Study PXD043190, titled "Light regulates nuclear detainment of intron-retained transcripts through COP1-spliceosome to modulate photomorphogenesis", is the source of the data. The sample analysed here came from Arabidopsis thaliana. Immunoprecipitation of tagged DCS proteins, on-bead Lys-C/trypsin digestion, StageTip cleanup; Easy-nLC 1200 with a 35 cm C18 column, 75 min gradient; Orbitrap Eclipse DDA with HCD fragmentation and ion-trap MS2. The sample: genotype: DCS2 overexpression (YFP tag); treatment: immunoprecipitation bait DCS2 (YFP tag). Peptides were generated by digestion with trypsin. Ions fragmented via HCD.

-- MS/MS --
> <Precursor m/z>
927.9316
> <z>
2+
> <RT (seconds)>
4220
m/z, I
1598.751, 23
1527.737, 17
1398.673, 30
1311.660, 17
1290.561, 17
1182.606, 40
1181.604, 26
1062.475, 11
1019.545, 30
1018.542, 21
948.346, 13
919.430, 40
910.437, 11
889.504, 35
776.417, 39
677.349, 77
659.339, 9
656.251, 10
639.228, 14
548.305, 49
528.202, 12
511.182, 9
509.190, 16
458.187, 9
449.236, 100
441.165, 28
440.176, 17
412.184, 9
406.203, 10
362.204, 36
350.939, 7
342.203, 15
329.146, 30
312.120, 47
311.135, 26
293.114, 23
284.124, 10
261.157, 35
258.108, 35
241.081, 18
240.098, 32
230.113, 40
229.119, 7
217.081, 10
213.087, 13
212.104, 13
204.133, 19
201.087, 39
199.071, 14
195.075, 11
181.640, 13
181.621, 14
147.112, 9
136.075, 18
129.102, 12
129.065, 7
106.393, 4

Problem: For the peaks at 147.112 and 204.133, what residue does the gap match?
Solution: That is a gap of 57.021, so it matches glycine (G) (residue mass 57.021).

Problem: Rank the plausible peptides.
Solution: QEAESEYELVEVSTGGK
Confidence in the match: 0.99
Other possibilities: none

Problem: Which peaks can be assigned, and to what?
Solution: y1-H2O+ at 129.10, imm Y at 136.08, y1+ at 147.11, internal ES-H2O at 199.07, internal EA at 201.09, y2+ at 204.13, internal ES at 217.08, internal VE at 229.12, a2+ at 230.11, b2-H2O+ at 240.10, b2-NH3+ at 241.08, b2+ at 258.11, y3+ at 261.16, internal EY at 293.11, b3-H2O+ at 311.14, b3-NH3+ at 312.12, b3+ at 329.15, internal ELV at 342.20, y4+ at 362.20, b4-H2O+ at 440.18, b4-NH3+ at 441.17, y5+ at 449.24, b4+ at 458.19, internal ESEY at 509.19, b5-NH3+ at 528.20, y6+ at 548.31, b6-H2O+ at 656.25, y7-H2O+ at 659.34, y7+ at 677.35, y8+ at 776.42, y9+ at 889.50, precursor-NH3++ at 919.43, b8-H2O+ at 948.35, y10+ at 1018.54, y11+ at 1181.60

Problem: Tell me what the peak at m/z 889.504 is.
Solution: For m/z 889.504, the assignment is y9+: the last 9 residues (LVEVSTGGK), charge 1+.

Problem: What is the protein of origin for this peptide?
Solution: Protein ABCI7, chloroplastic (ABCI7, Q9LQK7), residues 291 to 307 (other genes whose proteins hold it: 2).

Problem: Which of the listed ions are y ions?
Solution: y1, y2, y3, y4, y5, y6, y7, y8, y9, y10 and y11.